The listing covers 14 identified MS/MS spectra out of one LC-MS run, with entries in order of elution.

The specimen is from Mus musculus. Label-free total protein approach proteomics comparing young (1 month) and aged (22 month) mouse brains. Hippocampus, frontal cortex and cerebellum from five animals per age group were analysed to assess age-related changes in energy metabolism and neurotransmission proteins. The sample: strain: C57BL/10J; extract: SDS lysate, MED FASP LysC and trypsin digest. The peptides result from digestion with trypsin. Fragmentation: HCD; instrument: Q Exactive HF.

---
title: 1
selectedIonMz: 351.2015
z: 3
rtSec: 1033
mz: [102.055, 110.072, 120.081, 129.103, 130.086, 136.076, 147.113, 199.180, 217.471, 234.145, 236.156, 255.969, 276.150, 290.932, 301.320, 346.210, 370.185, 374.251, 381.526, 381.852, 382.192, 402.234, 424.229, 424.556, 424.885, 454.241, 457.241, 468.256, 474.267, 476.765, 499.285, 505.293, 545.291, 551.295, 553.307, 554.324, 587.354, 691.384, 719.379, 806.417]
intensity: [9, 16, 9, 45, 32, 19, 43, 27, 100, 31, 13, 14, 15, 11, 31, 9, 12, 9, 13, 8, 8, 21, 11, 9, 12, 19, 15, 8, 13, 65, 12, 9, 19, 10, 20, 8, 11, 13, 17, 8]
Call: VPRAEPPASK
Posterior probability: 0.99
Calculated mass: 1050.5822 Da; Mass error: +0.5 ppm; Bonds covered: 5 of 9; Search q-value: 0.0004
Ion assignments:
102.055	Imm-E
129.103	y1-H2O
130.086	y1-NH3
147.113	y1
234.145	y2
402.234	y4
454.241	internal-PRAE
468.256	y9-NH3++
476.765	y9++
499.285	y5
551.295	internal-PRAEP
553.307	b5

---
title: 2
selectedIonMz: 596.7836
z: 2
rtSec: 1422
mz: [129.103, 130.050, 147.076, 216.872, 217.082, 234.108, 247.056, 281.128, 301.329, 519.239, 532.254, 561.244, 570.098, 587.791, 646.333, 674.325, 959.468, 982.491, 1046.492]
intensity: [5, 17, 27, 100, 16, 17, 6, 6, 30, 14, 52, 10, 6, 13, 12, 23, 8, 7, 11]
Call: REQM[Oxidation]LPSTSQ
Posterior probability: 0.90
Calculated mass: 1191.5554 Da; Mass error: -2.3 ppm; Bonds covered: 4 of 9; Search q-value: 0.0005
Ion assignments:
130.050	y1-NH3
147.076	y1
217.082	y2-NH3
234.108	y2
519.239	y5
561.244	b4
646.333	a5
674.325	b5
959.468	b8
982.491	b9-CH4SO
1046.492	b9

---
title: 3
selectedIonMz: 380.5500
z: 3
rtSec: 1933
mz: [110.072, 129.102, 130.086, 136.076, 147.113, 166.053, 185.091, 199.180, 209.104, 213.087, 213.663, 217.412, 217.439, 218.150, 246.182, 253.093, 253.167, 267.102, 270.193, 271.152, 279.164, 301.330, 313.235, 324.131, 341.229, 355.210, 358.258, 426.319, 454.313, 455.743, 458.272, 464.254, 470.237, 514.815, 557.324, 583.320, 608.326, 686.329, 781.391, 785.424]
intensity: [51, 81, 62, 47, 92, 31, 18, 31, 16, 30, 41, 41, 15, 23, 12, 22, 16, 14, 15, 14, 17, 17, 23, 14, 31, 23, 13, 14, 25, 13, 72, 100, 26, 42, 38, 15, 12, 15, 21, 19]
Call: LRAICLDHAK
Posterior probability: 0.99
Calculated mass: 1138.6281 Da; Mass error: +0.1 ppm; Bonds covered: 8 of 9; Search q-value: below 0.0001
Ion assignments:
110.072	Imm-H
129.102	y1-H2O
130.086	y1-NH3
147.113	y1
209.104	internal-HA
218.150	y2
253.093	internal-DH
253.167	b2-NH3
270.193	b2
279.164	b5++
313.235	a3
324.131	internal-DHA
341.229	b3
355.210	y3
426.319	a4
454.313	b4
470.237	y4
557.324	b5
583.320	y5
686.329	y6
785.424	b7

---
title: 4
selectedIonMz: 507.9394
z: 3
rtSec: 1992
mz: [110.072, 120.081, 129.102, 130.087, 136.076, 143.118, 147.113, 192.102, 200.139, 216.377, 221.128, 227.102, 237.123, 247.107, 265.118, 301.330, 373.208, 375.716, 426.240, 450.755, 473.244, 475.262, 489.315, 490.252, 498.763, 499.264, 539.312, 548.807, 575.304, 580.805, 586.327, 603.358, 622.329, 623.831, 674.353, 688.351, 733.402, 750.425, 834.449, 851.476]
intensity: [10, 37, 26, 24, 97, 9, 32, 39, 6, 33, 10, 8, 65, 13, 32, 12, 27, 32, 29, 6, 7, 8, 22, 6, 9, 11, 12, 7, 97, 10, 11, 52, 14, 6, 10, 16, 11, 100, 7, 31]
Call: GLLPRDREPDPEK
Posterior probability: 0.90
Calculated mass: 1520.7947 Da; Mass error: +1.1 ppm; Bonds covered: 3 of 12; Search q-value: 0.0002
Ion assignments:
129.102	y1-H2O
130.087	y1-NH3
143.118	a2
147.113	y1
373.208	y3
575.304	b10++
623.831	b11++
688.351	b12++

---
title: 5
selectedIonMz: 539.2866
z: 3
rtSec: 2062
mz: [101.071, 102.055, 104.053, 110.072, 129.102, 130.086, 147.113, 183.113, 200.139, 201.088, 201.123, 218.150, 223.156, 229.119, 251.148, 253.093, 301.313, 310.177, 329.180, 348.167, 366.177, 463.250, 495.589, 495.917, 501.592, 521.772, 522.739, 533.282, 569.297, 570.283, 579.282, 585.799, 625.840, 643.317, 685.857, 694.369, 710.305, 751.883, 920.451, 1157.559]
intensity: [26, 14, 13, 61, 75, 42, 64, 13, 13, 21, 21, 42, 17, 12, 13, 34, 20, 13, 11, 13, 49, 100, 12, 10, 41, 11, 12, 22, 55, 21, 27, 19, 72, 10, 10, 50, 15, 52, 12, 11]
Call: IDHIYREETLQAK
Posterior probability: 0.99
Calculated mass: 1614.8366 Da; Mass error: +0.9 ppm; Bonds covered: 7 of 12; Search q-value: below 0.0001
Ion assignments:
101.071	Imm-Q
102.055	Imm-E
110.072	Imm-H
129.102	y1-H2O
130.086	y1-NH3
147.113	y1
200.139	y2-H2O
201.123	a2
218.150	y2
223.156	internal-HI-CO
229.119	b2
251.148	internal-HI
253.093	internal-DH
329.180	y3-NH3
348.167	b3-H2O
366.177	b3
463.250	y11+++
501.592	y12+++
533.282	p-H2O+++
569.297	y9++
570.283	b9-H2O++
579.282	b9++
625.840	y10++
685.857	y11-NH3++
694.369	y11++
751.883	y12++
1157.559	b9

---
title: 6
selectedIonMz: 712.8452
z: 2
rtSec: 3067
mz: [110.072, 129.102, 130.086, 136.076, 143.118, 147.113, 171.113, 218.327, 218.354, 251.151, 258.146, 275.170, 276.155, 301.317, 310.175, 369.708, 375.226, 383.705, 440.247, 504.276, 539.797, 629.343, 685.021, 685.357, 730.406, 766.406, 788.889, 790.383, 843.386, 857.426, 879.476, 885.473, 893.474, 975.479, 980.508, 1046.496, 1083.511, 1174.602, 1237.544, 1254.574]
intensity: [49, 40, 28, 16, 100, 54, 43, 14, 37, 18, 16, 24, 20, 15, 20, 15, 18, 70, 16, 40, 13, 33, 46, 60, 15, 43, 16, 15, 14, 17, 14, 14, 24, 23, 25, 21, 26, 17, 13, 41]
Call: AVGNCSYNQLVEK
Posterior probability: 0.99
Calculated mass: 1423.6766 Da; Mass error: -0.5 ppm; Bonds covered: 8 of 12; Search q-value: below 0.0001
Ion assignments:
129.102	y1-H2O
130.086	y1-NH3
136.076	Imm-Y
143.118	a2
147.113	y1
171.113	b2
258.146	y2-H2O
276.155	y2
375.226	y3
730.406	y6
893.474	y7
980.508	y8
1083.511	y9
1237.544	y11-NH3
1254.574	y11

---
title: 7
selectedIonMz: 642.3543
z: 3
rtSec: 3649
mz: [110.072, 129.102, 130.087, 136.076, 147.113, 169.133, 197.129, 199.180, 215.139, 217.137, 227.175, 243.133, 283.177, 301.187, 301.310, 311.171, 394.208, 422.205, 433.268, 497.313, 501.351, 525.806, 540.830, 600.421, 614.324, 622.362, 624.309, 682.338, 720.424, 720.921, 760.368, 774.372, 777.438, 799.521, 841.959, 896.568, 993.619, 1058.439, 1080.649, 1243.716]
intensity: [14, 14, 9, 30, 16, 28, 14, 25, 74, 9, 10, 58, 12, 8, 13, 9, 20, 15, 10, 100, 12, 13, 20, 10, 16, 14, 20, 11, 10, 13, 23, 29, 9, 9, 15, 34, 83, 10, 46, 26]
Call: LEEGGPVYSPPAQVVVRK
Posterior probability: 0.99
Calculated mass: 1924.0418 Da; Mass error: -0.4 ppm; Bonds covered: 11 of 17; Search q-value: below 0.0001
Ion assignments:
129.102	y1-H2O
130.087	y1-NH3
136.076	Imm-Y
147.113	y1
169.133	internal-PV-CO
197.129	internal-PV
215.139	a2
243.133	b2
311.171	internal-GGPV
394.208	internal-PPAQ
497.313	y9++
501.351	y4
540.830	y10++
600.421	y5
622.362	y11++
682.338	b7
720.424	y13++
720.921	y13++ isotope
777.438	y15++
799.521	y7
841.959	y16++
896.568	y8
993.619	y9
1080.649	y10
1243.716	y11

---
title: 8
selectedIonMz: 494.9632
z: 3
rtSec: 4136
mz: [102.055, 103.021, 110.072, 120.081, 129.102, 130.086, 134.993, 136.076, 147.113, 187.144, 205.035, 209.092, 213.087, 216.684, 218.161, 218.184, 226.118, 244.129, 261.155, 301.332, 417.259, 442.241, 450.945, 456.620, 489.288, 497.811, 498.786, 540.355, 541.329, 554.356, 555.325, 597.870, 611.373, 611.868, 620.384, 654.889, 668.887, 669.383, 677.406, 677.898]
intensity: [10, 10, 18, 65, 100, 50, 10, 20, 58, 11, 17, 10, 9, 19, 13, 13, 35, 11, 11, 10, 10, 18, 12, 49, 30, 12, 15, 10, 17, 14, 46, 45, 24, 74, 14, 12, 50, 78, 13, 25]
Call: DGDRLIGRILLNK
Posterior probability: 0.85
Other contenders: EGDRLIGRVILNK - 0.05
Calculated mass: 1481.8678 Da; Mass error: -0.0 ppm; Bonds covered: 6 of 12; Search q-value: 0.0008
Ion assignments for the leading candidate:
129.102	y1-H2O
130.086	y1-NH3
147.113	y1
244.129	y2-NH3
261.155	y2
442.241	b8++
456.620	y12+++
489.288	p-NH3+++
498.786	b9++
555.325	b10++
611.868	b11++
668.887	b12++
669.383	b12++ isotope

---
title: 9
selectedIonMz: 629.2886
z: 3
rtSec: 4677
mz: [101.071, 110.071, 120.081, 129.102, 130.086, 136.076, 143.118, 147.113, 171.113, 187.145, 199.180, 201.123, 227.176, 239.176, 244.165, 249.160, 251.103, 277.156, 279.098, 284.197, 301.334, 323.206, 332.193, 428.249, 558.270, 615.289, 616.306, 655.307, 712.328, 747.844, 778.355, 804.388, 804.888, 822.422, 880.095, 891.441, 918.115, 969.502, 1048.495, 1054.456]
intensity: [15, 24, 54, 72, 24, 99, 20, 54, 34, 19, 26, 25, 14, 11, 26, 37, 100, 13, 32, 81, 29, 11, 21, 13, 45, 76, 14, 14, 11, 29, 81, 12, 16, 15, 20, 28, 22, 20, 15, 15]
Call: DYIADDSHFYVLDGQK
Posterior probability: 0.90
Calculated mass: 1884.8530 Da; Mass error: -4.8 ppm; Bonds covered: 6 of 15; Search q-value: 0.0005
Ion assignments:
101.071	Imm-Q
110.071	Imm-H
120.081	Imm-F
129.102	y1-H2O
130.086	y1-NH3
136.076	Imm-Y
147.113	y1
251.103	a2
279.098	b2
332.193	y3
712.328	y12++
747.844	y13++
804.388	y14++
804.888	y14++ isotope
969.502	y8

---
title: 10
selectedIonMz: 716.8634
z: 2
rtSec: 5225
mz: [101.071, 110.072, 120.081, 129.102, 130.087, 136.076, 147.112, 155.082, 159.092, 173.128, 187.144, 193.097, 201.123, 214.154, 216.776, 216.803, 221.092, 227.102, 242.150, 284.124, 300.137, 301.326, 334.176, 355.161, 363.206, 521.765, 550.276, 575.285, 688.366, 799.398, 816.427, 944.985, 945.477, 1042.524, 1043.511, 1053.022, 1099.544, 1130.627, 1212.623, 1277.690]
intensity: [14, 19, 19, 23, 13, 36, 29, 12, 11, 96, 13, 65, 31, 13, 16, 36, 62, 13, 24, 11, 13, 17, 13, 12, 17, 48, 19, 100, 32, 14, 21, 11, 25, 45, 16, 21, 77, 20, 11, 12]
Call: GYLGPEQLPDCLK
Posterior probability: 0.99
Calculated mass: 1431.7068 Da; Mass error: +3.8 ppm; Bonds covered: 9 of 12; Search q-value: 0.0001
Ion assignments:
101.071	Imm-Q
129.102	y1-H2O
130.087	y1-NH3
136.076	Imm-Y
147.112	y1
155.082	internal-GP
193.097	a2
214.154	internal-QL-CO
221.092	b2
227.102	internal-PE
242.150	internal-QL
284.124	internal-GPE
334.176	b3
355.161	internal-PEQ
363.206	y3
521.765	y9++
550.276	y10++
575.285	y5
688.366	y6
799.398	y7-NH3
816.427	y7
945.477	y8
1042.524	y9
1099.544	y10
1212.623	y11

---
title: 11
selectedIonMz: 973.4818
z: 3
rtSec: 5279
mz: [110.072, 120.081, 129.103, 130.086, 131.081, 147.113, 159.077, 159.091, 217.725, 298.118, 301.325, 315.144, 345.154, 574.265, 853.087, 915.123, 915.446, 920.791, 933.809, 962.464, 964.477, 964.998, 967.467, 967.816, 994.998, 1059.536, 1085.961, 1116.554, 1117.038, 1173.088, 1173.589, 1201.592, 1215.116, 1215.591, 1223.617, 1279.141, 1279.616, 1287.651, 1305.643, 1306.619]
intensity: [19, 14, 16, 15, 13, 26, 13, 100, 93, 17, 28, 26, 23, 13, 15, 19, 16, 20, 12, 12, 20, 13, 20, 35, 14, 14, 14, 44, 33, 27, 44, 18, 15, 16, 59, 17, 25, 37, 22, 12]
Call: SAWQTLNEFARAHTSTTQLQEELEK
Posterior probability: 0.90
Calculated mass: 2917.4206 Da; Mass error: +1.0 ppm; Bonds covered: 9 of 24; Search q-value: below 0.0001
Ion assignments:
110.072	Imm-H
120.081	Imm-F
129.103	y1-H2O
130.086	y1-NH3
131.081	a2
147.113	y1
159.077	b2
159.091	Imm-W
315.144	internal-WQ
345.154	b3
574.265	b5
920.791	y23+++
967.467	p-H2O+++
967.816	p-NH3+++
994.998	y17++
1059.536	y18++
1116.554	y19++
1173.088	y20++
1173.589	y20++ isotope
1201.592	y10-NH3
1215.116	y21-NH3++
1223.617	y21++
1279.141	y22-NH3++
1287.651	y22++
1305.643	y11

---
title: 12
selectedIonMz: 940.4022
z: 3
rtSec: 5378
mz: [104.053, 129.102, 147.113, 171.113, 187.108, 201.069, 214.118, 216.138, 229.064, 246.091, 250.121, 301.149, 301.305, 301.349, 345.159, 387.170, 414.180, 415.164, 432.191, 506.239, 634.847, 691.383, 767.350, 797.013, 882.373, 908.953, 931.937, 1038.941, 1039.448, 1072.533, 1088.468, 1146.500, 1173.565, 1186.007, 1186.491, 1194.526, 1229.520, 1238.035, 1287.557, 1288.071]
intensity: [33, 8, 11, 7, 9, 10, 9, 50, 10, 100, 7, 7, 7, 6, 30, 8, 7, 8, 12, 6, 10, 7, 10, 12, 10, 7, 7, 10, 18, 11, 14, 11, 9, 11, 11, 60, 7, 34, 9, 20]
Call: MNVSPDVNYEELARCTDDFNGAQCK
Posterior probability: 0.90
Calculated mass: 2818.1997 Da; Mass error: -5.3 ppm; Bonds covered: 11 of 24; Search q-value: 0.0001
Ion assignments:
104.053	Imm-M
129.102	y1-H2O
147.113	y1
187.108	internal-VS
214.118	internal-NV
229.064	b2-NH3
246.091	b2
250.121	y2
301.149	internal-NVS
345.159	b3
414.180	b4-H2O
415.164	b4-NH3
432.191	b4
506.239	y5
767.350	y7
882.373	y8
1038.941	y18++
1039.448	y18++ isotope
1088.468	y19++
1186.007	b21++
1194.526	y21++
1229.520	y22-NH3++
1238.035	y22++
1287.557	y23++

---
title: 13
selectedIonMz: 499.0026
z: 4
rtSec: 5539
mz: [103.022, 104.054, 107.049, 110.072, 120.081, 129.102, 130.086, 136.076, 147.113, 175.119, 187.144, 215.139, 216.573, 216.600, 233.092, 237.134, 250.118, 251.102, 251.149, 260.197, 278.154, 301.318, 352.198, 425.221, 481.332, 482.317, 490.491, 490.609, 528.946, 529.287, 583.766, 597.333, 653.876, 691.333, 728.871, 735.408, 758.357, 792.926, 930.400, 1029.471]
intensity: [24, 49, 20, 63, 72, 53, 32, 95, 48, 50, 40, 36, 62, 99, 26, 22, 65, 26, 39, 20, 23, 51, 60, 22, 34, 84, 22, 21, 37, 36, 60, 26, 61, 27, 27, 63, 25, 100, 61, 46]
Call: NYMDYLSRLYEREIK
Posterior probability: 0.90
Calculated mass: 1991.9775 Da; Mass error: +1.9 ppm; Bonds covered: 6 of 14; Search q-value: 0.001
Ion assignments:
104.054	Imm-M
129.102	y1-H2O
130.086	y1-NH3
136.076	Imm-Y
147.113	y1
250.118	a2
260.197	y2
490.609	y11+++
528.946	y12+++
597.333	y9++
653.876	y10++
735.408	y11++
792.926	y12++

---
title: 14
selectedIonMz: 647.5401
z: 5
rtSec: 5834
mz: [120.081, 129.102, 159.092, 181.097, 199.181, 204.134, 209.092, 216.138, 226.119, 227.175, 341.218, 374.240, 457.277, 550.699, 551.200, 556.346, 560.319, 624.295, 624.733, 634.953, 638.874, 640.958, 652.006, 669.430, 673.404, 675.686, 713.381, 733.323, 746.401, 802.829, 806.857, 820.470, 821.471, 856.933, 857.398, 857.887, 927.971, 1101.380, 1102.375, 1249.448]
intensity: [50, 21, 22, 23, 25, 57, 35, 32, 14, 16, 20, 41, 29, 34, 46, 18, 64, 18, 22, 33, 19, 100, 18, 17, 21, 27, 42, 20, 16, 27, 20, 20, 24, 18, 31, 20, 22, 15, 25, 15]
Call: LLEVSDDPQVLAVAAHDVGEYVRHYPRGK
Posterior probability: 0.90
Calculated mass: 3232.6629 Da; Mass error: +0.4 ppm; Bonds covered: 8 of 28; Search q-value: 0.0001
Ion assignments:
129.102	y1-H2O
199.181	a2
204.134	y2
227.175	b2
341.218	internal-QVL
652.006	y17+++
675.686	y18+++
713.381	y19+++
746.401	y20+++
856.933	y14++
927.971	y16++
Another precursor seems to contribute: QPTFCSHCTDFIWGIGK/3 at m/z 647.30, with b2 226.119, y4 374.240, y5 560.319, y6 673.404, y7 820.470